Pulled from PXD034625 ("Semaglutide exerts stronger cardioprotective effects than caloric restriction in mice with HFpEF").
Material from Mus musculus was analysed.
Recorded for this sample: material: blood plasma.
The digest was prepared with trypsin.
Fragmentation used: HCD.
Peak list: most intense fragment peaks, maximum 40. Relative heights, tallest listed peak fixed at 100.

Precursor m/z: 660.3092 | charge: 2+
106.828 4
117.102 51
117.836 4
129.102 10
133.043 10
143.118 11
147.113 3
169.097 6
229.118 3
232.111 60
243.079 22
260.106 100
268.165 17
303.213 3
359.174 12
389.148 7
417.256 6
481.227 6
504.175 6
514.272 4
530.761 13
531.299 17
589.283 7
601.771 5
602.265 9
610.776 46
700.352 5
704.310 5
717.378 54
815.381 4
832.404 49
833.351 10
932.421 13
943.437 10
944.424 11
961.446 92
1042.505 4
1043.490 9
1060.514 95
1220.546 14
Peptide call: VC[Carbamidomethyl]VEDWNNRK
Estimated confidence: 99%
Mods: carbamidomethylation on C2 | Chemical formula: C55H86N18O18S | Monoisotopic mass: 1318.6088 Da | Error: -3.8 ppm | Protein match: Immunoglobulin heavy constant mu (Ighm, P01872) | Species: Mus musculus | Cleavage: one end was not made by the enzyme | Residues the ladder does not order: none
Assignments: y(1)-18 at 129.10 | C(cam) immonium at 133.04 | y(1) at 147.11 | int VE at 229.12 | a(2) at 232.11 | b(2) at 260.11 | y(2) at 303.21 | b(3) at 359.17 | int C[Carbamidomethyl]VE at 389.15 | y(3) at 417.26 | y(7)(2+) at 481.23 | int C[Carbamidomethyl]VED at 504.18 | y(4)-17 at 514.27 | y(8)(2+) at 530.76 | y(4) at 531.30 | y(9)-18(2+) at 601.77 | y(9)-17(2+) at 602.27 | y(9)(2+) at 610.78 | y(5)-17 at 700.35 | y(5) at 717.38 | y(6)-17 at 815.38 | y(6) at 832.40 | y(7)-18 at 943.44 | y(7)-17 at 944.42 | y(7) at 961.45 | y(8)-18 at 1042.51 | y(8)-17 at 1043.49 | y(8) at 1060.51 | y(9) at 1220.55